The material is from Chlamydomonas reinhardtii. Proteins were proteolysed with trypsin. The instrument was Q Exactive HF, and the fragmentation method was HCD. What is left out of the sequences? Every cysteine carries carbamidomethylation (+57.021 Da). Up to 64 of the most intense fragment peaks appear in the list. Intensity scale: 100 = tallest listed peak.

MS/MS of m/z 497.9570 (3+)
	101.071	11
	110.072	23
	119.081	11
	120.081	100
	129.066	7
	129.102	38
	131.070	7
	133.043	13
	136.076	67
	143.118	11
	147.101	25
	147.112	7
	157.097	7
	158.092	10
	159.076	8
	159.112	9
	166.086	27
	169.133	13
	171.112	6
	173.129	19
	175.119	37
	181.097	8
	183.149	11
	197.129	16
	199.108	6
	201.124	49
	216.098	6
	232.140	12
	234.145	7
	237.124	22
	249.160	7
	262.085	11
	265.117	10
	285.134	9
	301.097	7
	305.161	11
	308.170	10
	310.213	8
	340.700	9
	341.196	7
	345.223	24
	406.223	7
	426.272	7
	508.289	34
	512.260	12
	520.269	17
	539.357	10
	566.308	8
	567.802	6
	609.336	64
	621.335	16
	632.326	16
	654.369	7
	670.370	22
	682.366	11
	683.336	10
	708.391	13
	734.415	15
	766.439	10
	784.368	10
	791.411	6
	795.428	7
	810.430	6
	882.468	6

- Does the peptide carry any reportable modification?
  No, none.

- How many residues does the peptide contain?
  14 amino acid residues.

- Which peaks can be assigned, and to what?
  175.119: y1 +R
232.140: y2 +G
345.223: y3 +I
508.289: y4 +Y
609.336: y5 +T
795.428: y7 +SV
882.468: y8 +S
426.272: b4
539.357: b5 +L
158.092: y1-NH3
340.700: b7-NH3 2+
766.439: b8-H2O
310.213: int(PVL)
136.076: Imm-Y

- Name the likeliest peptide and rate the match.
  KTPVLASSVTYIGR
How sure: high

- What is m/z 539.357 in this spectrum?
  What appears at m/z 539.357 is b5, namely the first 5 residues (KTPVL), charge 1+.

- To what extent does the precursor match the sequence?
  Error +2.3 ppm vs. calculated m/z 497.9558.

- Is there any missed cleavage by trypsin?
  1 (after K1).